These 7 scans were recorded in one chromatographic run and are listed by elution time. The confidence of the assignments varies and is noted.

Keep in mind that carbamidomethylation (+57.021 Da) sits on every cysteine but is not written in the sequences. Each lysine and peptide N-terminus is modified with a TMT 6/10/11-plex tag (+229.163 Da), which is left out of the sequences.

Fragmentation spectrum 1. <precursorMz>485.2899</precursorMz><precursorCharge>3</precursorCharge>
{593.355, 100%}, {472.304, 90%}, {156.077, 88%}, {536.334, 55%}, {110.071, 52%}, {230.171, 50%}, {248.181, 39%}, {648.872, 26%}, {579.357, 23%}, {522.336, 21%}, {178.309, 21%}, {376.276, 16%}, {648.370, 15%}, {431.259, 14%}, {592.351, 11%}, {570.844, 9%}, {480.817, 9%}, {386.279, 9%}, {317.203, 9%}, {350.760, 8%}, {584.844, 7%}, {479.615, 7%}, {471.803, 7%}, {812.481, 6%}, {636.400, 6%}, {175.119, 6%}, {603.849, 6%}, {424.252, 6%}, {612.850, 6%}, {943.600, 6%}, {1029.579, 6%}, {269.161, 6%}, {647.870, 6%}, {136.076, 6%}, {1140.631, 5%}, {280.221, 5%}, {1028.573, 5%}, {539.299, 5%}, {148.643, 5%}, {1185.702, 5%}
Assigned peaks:
y1 +H 156.077
y2 +L 269.161
b2^2 +KL 350.760
b3^2 +A 386.279
b5 +GD 943.600
b5^2 472.304
b6^2 +Q 536.334
b7 +N 1185.702
b7^2 593.355
b7-NH3^2 584.844
parent-NH3^3 479.615
imm H 110.071
cleaved tag 230.171
Putative IDs:
* KLAGDQNLH - 0.99
Formula: C58[13C]8H110N16[15N]2O18
Backbone bonds with an ion: 6 of 8

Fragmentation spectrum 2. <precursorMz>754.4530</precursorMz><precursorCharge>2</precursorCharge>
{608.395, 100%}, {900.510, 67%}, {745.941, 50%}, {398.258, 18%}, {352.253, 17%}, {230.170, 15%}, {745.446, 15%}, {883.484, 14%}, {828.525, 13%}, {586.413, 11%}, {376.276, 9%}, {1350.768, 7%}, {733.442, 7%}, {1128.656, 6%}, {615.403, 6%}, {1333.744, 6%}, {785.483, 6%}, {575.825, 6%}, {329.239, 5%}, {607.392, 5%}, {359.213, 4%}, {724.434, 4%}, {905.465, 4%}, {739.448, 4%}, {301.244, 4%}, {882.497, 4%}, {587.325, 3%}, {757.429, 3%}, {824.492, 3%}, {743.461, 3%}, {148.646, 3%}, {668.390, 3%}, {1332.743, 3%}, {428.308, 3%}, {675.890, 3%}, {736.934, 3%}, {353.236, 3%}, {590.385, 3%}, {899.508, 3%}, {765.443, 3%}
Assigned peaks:
y1 +K 376.276
y3 +PL 586.413
b1 +V 329.239
b2 +V 428.308
b5 +SNR 785.483
b6-NH3 905.465
a1 301.244
parent-H2O^2 745.446
parent-NH3^2 745.941
cleaved tag 230.170
Putative IDs:
* VVSNRDPLK with a sodium ion in place of a proton (+21.982 Da); the site is not settled - 0.60

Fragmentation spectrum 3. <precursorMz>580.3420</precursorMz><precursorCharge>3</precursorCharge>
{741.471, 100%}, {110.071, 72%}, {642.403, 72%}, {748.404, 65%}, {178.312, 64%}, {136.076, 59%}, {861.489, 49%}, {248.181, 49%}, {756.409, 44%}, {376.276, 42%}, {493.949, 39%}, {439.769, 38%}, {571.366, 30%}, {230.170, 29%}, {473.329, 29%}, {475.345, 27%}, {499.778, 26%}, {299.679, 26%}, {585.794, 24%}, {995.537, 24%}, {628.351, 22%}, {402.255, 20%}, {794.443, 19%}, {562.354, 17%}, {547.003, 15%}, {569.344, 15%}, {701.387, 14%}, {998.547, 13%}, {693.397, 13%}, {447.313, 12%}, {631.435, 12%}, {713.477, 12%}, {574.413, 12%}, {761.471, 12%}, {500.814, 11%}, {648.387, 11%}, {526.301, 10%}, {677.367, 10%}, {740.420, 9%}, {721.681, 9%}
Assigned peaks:
y1 +K 376.276
y2 +V 475.345
y3 +V 574.413
b4 701.387
imm Y 136.076
cleaved tag 230.170
Putative IDs:
* M[+15.9949]PNIYN[+0.9840]ALVVK as its M+2 isotope - 0.25

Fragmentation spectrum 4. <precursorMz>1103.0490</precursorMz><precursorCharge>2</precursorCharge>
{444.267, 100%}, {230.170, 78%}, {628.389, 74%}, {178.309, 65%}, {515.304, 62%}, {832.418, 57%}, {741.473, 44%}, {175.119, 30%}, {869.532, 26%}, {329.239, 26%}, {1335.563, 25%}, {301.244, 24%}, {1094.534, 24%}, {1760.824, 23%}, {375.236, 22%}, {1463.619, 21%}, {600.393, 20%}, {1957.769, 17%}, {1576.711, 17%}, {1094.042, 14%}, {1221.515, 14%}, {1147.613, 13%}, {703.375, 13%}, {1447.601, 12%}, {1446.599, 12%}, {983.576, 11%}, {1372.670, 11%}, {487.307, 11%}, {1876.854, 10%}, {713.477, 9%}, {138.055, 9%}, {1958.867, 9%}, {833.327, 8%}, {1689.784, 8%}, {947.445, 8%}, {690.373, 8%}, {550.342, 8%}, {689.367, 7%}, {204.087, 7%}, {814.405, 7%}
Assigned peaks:
y1 +R 175.119
y3 +SL 375.236
y6 +QAE 703.375
y7 +E 832.418
y8 +D 947.445
y10 +CN 1221.515
y11 +N 1335.563
y12 +Q 1463.619
y13 +L 1576.711
y14 +L 1689.784
y15 +A 1760.824
b1 +V 329.239
b2 +D 444.267
b3 +A 515.304
b4 +L 628.389
b5 +L 741.473
b6 +Q 869.532
b7 +N 983.576
b10 +CND 1372.670
y7-H2O 814.405
y12-NH3 1446.599
a1 301.244
a3 487.307
a4 600.393
a5 713.477
parent-NH3^2 1094.042
cleaved tag 230.170
parent-NH3^2+i 1094.534
y12-NH3+i 1447.601
Putative IDs:
* VDALLQNCNDEQAESLR as its M+1 isotope - 0.99
Formula: C87[13C]4H151N26[15N]O34S
Backbone bonds with an ion: 12 of 16

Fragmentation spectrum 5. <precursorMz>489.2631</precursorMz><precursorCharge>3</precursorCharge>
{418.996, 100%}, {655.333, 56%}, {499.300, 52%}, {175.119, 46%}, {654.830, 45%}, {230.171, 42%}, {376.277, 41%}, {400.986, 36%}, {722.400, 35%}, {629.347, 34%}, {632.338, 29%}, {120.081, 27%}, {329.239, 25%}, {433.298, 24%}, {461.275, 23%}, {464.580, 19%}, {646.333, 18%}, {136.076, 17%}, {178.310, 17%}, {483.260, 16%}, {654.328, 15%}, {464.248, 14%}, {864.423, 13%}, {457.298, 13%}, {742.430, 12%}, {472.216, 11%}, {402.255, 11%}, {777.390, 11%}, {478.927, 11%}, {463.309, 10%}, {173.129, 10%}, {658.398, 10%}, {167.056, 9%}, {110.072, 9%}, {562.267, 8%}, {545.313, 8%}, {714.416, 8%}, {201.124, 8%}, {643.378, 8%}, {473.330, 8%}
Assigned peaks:
y1 +R 175.119
y10^2 562.267
b2 +LN 457.298
b3 +W 643.378
b4 +A 714.416
parent-H2O^3 483.260
cleaved tag 230.171
Putative IDs:
* LNWAQLGAGER + a sodium ion in place of a proton (+21.982 Da) (site open) - 0.40

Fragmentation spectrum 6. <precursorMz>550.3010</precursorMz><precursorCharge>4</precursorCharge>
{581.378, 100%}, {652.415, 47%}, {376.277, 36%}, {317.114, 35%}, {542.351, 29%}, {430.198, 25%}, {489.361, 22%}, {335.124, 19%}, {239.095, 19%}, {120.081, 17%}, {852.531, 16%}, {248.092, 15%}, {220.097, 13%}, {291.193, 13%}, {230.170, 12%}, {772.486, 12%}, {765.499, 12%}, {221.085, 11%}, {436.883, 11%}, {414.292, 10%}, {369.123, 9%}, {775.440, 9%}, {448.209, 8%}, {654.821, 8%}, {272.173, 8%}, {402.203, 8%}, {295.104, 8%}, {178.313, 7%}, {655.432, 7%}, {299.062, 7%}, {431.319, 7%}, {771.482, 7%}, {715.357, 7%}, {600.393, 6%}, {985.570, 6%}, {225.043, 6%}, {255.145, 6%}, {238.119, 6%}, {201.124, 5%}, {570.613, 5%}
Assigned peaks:
y1 +K 376.277
y2 +L 489.361
y11^2 715.357
b2 +IA 414.292
b3 +Q 542.351
b4 +L 655.432
y3-NH3 600.393
cleaved tag 230.170
Putative IDs:
* IAQLNSAIDDVSSQLK, carrying a calcium ion in place of two protons (+37.947 Da) at an undetermined site - 0.40

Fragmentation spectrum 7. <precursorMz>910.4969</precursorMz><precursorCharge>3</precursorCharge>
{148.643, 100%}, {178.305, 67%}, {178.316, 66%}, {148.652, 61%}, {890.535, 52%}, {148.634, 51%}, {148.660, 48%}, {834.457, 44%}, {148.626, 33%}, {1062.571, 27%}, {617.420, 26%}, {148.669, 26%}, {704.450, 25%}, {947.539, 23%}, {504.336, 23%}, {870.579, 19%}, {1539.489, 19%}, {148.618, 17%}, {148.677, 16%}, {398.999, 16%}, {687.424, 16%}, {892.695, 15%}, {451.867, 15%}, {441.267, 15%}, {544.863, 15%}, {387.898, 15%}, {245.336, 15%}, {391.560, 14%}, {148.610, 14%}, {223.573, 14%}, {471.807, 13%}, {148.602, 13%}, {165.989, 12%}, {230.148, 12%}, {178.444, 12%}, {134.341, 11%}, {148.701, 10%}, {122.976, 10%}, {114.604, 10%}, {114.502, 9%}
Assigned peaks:
y2 +QK 504.336
y3 +L 617.420
y4 +S 704.450
y5 +W 890.535
b5 834.457
b6 +L 947.539
b7 +D 1062.571
y4-NH3 687.424
Putative IDs:
* IYDNVLDANYDTLVWSLQK as its M+1 isotope - 0.90
Formula: C120[13C]8H196N26[15N]2O37
Backbone bonds with an ion: 7 of 18

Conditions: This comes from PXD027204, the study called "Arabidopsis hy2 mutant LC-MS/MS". Organism: Arabidopsis thaliana. Sample details: strain: Col-4; material: seedlings; genotype: wild type; medium: half-strength Murashige and Skoog, 1% sucrose, agar; fraction: 5. Enzyme: trypsin. Tandem mass spectra were obtained on Orbitrap Fusion Lumos by means of HCD fragmentation.